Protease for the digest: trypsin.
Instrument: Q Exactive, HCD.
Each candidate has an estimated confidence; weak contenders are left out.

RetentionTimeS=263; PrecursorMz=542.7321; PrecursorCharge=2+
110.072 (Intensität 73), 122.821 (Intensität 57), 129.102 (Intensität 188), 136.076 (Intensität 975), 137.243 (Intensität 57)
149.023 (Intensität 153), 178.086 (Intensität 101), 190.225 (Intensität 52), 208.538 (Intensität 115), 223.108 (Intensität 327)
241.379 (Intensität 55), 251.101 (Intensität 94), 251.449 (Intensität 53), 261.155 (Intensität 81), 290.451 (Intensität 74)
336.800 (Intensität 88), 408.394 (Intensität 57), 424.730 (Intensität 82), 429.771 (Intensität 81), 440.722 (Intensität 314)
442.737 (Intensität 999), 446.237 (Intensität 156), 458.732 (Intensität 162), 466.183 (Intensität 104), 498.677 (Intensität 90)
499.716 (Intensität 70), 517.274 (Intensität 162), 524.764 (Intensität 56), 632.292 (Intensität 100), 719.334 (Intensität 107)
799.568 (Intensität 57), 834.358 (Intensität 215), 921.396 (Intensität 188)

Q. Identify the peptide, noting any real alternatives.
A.
1. YSDSDAGQNK	99%

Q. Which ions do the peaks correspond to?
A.
| m/z | ion |
|---|---|
| 129.10 | y1-H2O |
| 136.08 | immonium Y |
| 223.11 | a2 |
| 251.10 | b2 |
| 261.16 | y2 |
| 446.24 | y4 |
| 517.27 | y5 |
| 632.29 | y6 |
| 719.33 | y7 |
| 834.36 | y8 |
| 921.40 | y9 |

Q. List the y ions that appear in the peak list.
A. y2, y4, y5, y6, y7, y8 and y9.